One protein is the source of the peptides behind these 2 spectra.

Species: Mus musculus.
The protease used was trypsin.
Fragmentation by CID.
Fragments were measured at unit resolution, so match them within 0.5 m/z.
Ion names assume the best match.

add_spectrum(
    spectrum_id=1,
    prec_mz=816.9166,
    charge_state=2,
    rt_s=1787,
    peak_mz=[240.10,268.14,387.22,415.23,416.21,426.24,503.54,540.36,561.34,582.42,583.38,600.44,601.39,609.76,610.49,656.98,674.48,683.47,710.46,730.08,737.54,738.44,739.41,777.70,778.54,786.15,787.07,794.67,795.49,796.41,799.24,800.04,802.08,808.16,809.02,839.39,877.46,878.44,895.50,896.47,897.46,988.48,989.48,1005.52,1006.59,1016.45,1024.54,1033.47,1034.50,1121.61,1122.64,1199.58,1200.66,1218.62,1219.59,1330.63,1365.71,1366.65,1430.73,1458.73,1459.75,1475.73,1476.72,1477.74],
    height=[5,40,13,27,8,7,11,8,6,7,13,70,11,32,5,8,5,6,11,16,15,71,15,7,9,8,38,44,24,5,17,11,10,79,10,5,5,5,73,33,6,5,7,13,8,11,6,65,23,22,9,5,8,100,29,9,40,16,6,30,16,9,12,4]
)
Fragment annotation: 240.10 is a(2) | 268.14 is b(2) | 387.22 is a(3) | 415.23 is b(3) | 561.34 is y(10)²⁺ | 582.42 is y(5)-H2O | 583.38 is y(5)-NH3 | 600.44 is y(5) | 601.39 is y(5) isotope | 609.76 is y(11)²⁺ | 674.48 is y(12)-H2O²⁺ | 683.47 is y(12)²⁺ | 710.46 is a(6) | 730.08 is b(13)²⁺ | 737.54 is y(6) | 738.44 is b(6) | 739.41 is b(6) isotope | 794.67 is y(7) | 795.49 is y(7) isotope | 808.16 is p-H2O²⁺ | 839.39 is b(7) | 877.46 is y(8)-H2O | 895.50 is y(8) | 1005.52 is a(9) | 1016.45 is b(9)-NH3 | 1024.54 is y(9) | 1033.47 is b(9) | 1034.50 is b(9) isotope | 1121.61 is y(10) | 1122.64 is y(10) isotope | 1199.58 is b(11)-H2O | 1200.66 is y(11)-H2O or b(11)-NH3 | 1218.62 is y(11) | 1219.59 is y(11) isotope | 1330.63 is b(12) | 1365.71 is y(12) | 1366.65 is y(12) isotope | 1430.73 is a(13) | 1458.73 is b(13) | 1459.75 is b(13) isotope
Proposed peptide: (pyro)-QRFPPETGHPSLQR
Match confidence: very strong, 99%

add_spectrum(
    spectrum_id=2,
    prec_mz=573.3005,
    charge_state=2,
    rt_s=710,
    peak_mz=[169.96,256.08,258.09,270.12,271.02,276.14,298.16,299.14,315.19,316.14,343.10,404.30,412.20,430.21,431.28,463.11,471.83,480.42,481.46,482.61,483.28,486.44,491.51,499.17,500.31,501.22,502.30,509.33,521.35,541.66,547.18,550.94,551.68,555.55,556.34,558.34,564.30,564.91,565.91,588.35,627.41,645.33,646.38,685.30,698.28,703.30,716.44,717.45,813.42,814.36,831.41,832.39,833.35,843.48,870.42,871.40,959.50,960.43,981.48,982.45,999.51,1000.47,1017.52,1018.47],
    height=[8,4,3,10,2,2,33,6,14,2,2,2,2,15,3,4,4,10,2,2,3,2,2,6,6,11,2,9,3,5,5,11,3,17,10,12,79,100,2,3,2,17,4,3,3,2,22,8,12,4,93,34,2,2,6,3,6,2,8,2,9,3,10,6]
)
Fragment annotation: 258.09 is y(2)-H2O | 276.14 is y(2) | 298.16 is b(2)-NH3 | 315.19 is b(2) | 404.30 is y(3) | 412.20 is b(3)-H2O | 430.21 is b(3) | 431.28 is b(3) isotope | 480.42 is y(9)²⁺ | 501.22 is b(4) or y(4) | 558.34 is y(5) | 564.30 is p-H2O²⁺ | 588.35 is b(5) | 645.33 is y(6) or b(6) | 716.44 is y(7) | 717.45 is y(7) isotope | 813.42 is y(8)-H2O | 831.41 is y(8) | 832.39 is y(8) isotope | 870.42 is b(8) | 871.40 is b(8) isotope | 959.50 is y(9) | 960.43 is y(9) isotope | 981.48 is b(9)-H2O | 999.51 is b(9) | 1000.47 is b(9) isotope
Proposed peptide: WKDASGPKEK
Match confidence: very strong, 99%

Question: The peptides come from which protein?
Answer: Isthmin-1 (Ism1, A2ATD1).

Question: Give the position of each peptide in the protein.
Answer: QRFPPETGHPSLQR (74-87), WKDASGPKEK (338-347).

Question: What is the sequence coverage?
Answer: The covered part amounts to 24 of 454 residues (5%).